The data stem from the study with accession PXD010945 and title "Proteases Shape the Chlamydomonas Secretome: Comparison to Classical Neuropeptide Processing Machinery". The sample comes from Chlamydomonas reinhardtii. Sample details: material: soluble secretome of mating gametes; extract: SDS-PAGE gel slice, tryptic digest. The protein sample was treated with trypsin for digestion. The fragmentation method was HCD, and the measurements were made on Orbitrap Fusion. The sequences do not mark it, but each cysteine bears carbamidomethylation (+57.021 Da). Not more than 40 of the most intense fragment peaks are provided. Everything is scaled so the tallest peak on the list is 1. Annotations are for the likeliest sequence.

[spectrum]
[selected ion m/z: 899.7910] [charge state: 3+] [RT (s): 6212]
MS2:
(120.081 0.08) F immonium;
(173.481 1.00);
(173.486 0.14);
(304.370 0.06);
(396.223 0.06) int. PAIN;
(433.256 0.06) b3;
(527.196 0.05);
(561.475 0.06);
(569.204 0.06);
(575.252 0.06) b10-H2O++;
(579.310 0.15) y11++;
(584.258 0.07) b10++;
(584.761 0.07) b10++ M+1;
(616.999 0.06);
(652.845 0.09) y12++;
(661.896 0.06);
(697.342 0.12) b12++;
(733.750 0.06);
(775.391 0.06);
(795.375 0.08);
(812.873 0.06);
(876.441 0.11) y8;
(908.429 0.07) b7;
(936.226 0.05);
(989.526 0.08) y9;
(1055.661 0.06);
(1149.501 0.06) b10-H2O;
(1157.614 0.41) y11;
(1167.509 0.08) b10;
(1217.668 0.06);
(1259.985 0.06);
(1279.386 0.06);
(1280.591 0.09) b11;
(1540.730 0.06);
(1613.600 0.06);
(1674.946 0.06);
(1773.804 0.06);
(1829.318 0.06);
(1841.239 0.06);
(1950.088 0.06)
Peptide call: RLYEM[+15.9949]QAN[+0.9840]GSLLFPAINVNDSVTK - 85%
PTMs: oxidation on M5 and deamidation on N8
Formula: C118H189N31O39S
Intensity explained: 40%
Cleavages seen: 8 of 23
Protein: Adenosylhomocysteinase (CHLRE_03g204250v5, A8IXE0)
Species: Chlamydomonas reinhardtii
Neutral mass: 2696.351 Da